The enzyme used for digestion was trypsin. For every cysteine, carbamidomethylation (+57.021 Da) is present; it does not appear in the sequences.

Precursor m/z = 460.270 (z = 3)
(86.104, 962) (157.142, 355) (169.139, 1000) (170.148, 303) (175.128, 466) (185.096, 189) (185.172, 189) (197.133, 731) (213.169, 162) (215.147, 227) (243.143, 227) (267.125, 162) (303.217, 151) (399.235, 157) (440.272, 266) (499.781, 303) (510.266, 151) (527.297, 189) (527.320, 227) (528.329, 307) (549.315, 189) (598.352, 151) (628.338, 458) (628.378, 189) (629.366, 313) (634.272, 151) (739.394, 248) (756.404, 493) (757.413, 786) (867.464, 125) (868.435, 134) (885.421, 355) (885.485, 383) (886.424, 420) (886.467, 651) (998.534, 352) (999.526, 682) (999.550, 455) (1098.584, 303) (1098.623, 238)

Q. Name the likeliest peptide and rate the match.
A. IAPVIEQTSHKR
Estimated probability: 0.99

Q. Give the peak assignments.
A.
- y2, 303.217
- y3, 440.272
- y8++, 499.781
- y4, 527.297
- y9++, 549.315
- y6-NH3, 739.394
- y6, 756.404
- y7-NH3, 868.435
- y8, 998.534